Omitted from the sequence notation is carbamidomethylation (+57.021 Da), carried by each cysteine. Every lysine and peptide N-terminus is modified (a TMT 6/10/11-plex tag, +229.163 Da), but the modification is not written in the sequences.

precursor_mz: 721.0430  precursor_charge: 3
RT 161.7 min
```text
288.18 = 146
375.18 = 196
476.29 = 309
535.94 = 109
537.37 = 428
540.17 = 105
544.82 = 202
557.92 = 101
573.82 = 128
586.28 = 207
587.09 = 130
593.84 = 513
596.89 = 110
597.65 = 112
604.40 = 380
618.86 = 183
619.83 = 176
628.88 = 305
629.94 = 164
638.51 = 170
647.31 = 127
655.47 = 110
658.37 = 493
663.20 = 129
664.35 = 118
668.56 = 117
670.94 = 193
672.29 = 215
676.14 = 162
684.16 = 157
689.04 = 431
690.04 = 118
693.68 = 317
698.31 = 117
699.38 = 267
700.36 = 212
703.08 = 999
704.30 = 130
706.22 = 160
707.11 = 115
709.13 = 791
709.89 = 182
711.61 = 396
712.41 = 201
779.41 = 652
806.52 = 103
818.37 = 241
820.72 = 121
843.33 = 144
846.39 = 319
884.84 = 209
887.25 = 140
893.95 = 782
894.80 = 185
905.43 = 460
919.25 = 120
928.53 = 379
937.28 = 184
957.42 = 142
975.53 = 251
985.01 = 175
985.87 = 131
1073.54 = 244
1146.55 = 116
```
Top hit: TQTEESPALEELQTSLR (confidence 99%)
Elemental formula: C88[13C]4H154N23[15N]O35; Theoretical neutral mass: 2160.1113 Da; Precursor error: -1.9 ppm; Bond coverage: 9 of 16; Source protein: Torsin-4A (Tor4a, D3ZG57); Species: Rattus norvegicus; Observed mass: 2160.107 Da
Fragment annotation:
  288.18 y2+
  375.18 y3+
  476.29 y4+
  537.37 b8++
  544.82 y9++
  586.28 y5-H2O+
  593.84 b9++
  604.40 y5+
  628.88 y11++
  658.37 b10++
  672.29 y12++ or b4-NH3+
  699.38 y6-H2O+
  779.41 b12++
  818.37 b5+
  846.39 y7+
  893.95 b14++
  905.43 b6+
  928.53 b15-H2O++
  975.53 y8+
  985.01 b16-H2O++
  1073.54 b8+

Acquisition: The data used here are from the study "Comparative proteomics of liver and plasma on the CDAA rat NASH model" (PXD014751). The biological material was derived from Rattus norvegicus. Sample details: strain: Han Wistar (RjHan:WI); time: 12 weeks on diet; diet: CDAA and CSAA animals mixed in one TMT plex. Cleaved with trypsin. Data were collected with CID fragmentation on Orbitrap Fusion Lumos. Fragment masses are of low resolution, good to about 0.5 m/z.